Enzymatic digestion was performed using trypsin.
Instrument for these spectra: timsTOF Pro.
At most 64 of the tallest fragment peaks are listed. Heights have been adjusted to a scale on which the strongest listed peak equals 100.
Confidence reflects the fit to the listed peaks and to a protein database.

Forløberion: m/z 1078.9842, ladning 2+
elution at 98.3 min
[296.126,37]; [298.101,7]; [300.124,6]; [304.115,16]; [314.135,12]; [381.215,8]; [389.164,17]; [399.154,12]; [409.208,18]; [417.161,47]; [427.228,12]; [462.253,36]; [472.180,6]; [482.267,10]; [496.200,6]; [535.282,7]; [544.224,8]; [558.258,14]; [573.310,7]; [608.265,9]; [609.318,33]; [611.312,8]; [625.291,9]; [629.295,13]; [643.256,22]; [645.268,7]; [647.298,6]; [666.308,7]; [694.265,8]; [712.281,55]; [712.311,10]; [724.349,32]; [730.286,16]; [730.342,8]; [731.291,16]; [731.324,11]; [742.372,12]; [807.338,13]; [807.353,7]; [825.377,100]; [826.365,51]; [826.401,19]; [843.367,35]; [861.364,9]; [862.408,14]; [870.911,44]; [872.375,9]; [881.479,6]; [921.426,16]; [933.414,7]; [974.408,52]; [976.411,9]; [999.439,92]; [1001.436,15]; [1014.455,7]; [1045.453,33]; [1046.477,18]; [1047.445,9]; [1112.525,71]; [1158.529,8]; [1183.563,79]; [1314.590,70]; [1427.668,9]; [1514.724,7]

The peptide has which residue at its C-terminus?
Arginine, written R.

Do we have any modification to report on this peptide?
Yes, report acetylation on the N-terminus, propionamide on C12 and propionamide on C16.

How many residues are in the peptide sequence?
Peptide length = 18 residues.

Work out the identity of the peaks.
y3 +C(pam)LR (462.25); y4 +F (609.32); y5 +D (724.35); y6 +T (825.38); y7 +C(pam) (999.44); y8 +L (1112.53); y9 +A (1183.56); y10 +M (1314.59); y11 +L (1427.67); y12 +S (1514.72); y14^2+ +PE (870.91); y15^2+ +T (921.43); b4 (417.16); b6 +PE (643.26); b7 +S (730.29); b8 +L (843.37); b9 +M (974.41); b10 +A (1045.45); b11 +L (1158.53); y14-NH3^2+ (862.41); b3-H2O (298.10); b4-H2O (399.15); b5-H2O (496.20); b7-H2O (712.28); a4 (389.16); DTP-H2O internal (296.13); SDT internal (304.12); DTP internal (314.14); PESLM internal (558.26); PESLMA internal (629.30)

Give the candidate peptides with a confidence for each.
(ac)-ASDTPESLMALC(pam)TDFC(pam)LR
Assignment confidence: 99%

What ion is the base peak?
m/z 825.377 corresponds to y6, i.e. the last 6 residues (TDFCLR), charge 1+.